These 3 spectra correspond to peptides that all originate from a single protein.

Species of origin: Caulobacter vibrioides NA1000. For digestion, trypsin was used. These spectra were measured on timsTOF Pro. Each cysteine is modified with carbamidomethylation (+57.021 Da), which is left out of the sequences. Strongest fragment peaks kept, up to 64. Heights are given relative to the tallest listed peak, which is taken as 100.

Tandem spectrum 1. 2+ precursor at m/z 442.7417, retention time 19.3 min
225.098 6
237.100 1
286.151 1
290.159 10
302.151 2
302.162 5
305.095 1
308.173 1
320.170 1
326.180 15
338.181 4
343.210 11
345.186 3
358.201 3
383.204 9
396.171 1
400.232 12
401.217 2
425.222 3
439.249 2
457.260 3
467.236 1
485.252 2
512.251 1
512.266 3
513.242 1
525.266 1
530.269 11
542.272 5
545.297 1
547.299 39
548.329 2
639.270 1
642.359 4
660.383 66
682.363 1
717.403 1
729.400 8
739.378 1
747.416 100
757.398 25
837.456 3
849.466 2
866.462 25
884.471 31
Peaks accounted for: 343.210 (y(3)) | 400.232 (y(4)) | 547.299 (y(5)) | 660.383 (y(6)) | 747.416 (y(7)) | 225.098 (b(2)) | 338.181 (b(3)) | 485.252 (b(4)) | 542.272 (b(5)) | 320.170 (b(6)++) | 326.180 (y(3)-NH3) | 383.204 (y(4)-NH3) | 530.269 (y(5)-NH3) | 729.400 (y(7)-H2O) | 467.236 (b(4)-H2O) | 884.471 (parent) | 302.151 (FGP internal)
Peptide call: HSLFGPAR
Confidence: 0.99
Competing matches: n/a

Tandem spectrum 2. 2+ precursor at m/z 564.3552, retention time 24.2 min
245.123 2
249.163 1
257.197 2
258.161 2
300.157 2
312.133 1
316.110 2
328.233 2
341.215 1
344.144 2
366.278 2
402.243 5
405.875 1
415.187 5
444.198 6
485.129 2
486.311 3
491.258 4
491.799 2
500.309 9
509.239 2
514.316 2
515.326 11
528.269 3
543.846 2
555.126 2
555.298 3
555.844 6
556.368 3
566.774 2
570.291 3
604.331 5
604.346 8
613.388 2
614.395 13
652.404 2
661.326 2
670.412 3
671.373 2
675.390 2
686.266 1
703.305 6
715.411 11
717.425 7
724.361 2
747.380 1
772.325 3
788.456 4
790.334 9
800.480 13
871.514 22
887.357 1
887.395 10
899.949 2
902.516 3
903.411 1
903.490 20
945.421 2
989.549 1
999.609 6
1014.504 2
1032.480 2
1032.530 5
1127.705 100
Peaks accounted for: 402.243 (y(3)) | 515.326 (y(4)) | 614.395 (y(5)) | 800.480 (y(6)) | 871.514 (y(7)) | 999.609 (y(8)) | 500.309 (y(8)++) | 257.197 (b(2)) | 328.233 (b(3)) | 514.316 (b(4)) | 613.388 (b(5)) | 491.799 (y(8)-NH3++) | 555.844 (parent-NH3++) | 1127.705 (parent) | 341.215 (LLN internal)
Peptide call: KKAWVLLNR
Confidence: 0.99
Competing matches: n/a

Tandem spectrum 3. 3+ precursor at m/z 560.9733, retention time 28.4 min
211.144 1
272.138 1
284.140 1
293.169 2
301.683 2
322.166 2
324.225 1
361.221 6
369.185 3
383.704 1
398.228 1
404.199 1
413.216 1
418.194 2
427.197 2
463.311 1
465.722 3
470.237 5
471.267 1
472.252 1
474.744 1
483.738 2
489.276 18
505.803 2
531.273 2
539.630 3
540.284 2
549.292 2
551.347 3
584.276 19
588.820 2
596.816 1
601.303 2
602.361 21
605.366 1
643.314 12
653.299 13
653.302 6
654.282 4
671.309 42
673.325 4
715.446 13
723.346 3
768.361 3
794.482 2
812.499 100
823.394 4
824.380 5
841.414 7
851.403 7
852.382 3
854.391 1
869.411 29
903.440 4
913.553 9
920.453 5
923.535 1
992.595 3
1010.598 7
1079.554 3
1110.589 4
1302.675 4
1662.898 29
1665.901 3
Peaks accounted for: 361.221 (y(3)) | 489.276 (y(4)) | 602.361 (y(5)) | 301.683 (y(5)++) | 715.446 (y(6)) | 812.499 (y(7)) | 913.553 (y(8)) | 1010.598 (y(9)) | 505.803 (y(9)++) | 272.138 (b(2)) | 369.185 (b(3)) | 470.237 (b(4)) | 584.276 (b(5)) | 671.309 (b(6)) | 768.361 (b(7)) | 869.411 (b(8)) | 483.738 (b(9)++) | 1079.554 (b(10)) | 540.284 (b(10)++) | 596.816 (b(11)++) | 471.267 (y(4)-H2O) | 472.252 (y(4)-NH3) | 293.169 (y(5)-NH3++) | 794.482 (y(7)-H2O) | 992.595 (y(9)-H2O) | 653.299 (b(6)-H2O) | 654.282 (b(6)-NH3) | 851.403 (b(8)-H2O) | 852.382 (b(8)-NH3) | 531.273 (b(10)-H2O++) | 1302.675 (b(12)-H2O) | 643.314 (a(6)) | 841.414 (a(8)) | 211.144 (PL internal) | 324.225 (PLI internal)
Peptide call: RDPTNSPTPLIQVSR
Confidence: 0.99
Competing matches: n/a

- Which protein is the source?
  TonB-dependent outer membrane receptor ChvT (chvT, A0A0H3CCA6).

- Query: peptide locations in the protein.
  RDPTNSPTPLIQVSR (53-67), KKAWVLLNR (238-246), HSLFGPAR (476-483).

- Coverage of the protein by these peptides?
  3% (32 of 1093 residues).